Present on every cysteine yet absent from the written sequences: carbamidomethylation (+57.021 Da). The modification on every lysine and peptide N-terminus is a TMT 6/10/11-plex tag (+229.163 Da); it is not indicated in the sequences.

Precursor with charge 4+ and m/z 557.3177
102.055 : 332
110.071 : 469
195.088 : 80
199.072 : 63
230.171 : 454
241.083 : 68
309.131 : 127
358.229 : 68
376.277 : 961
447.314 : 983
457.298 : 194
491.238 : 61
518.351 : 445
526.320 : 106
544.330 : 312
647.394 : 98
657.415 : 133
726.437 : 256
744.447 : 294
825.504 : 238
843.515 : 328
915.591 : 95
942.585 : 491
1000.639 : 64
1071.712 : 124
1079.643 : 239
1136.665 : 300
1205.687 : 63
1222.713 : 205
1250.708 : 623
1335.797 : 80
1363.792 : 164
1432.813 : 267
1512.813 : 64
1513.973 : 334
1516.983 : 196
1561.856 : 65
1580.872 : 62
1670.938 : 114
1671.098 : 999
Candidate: AGVSISVVHGNLSEEAAK, almost certain
Modifications: only the fixed ones
Chemical formula: C91[13C]8H166N24[15N]2O31
Calculated mass: 2225.2421 Da
Precursor mass error: -0.2 ppm
Share of listed intensity explained: 78%
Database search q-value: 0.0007
Measured neutral mass: 2225.242 Da
Residues whose order the peaks leave open: A1-G2, S13-E14
Explained peaks: imm(E) = 102.055, imm(H) = 110.071, int HG = 195.088, intact tag = 230.171, int HGN = 309.131, b2 = 358.229, y1 = 376.277, y2 = 447.314, b3 = 457.298, y3 = 518.351, b4-H2O = 526.320, b4 = 544.330, y4 = 647.394, b5 = 657.415, b6-H2O = 726.437, b6 = 744.447, b7-H2O = 825.504, b7 = 843.515, b8 = 942.585, b9 = 1079.643, b10 = 1136.665, a11 = 1222.713, b11 = 1250.708, a12 = 1335.797, b12 = 1363.792, b13-H2O = 1432.813, b14-H2O = 1561.856

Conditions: The sample material stems from Homo sapiens. Sample conditions: strain: iPSC line with NKX2-1 GFP and SFTPC tdTomato reporters; material: iPSC-derived alveolar epithelial type 2 cells; genotype: doxycycline-inducible KRAS G12D in AAVS1; extract: whole proteome; tmt mix: doxycycline vs vehicle. Peptides were generated by digestion with trypsin. Run on Q Exactive HF-X. Fragment m/z values are singly charged equivalents where a charge could be assigned, and as recorded otherwise.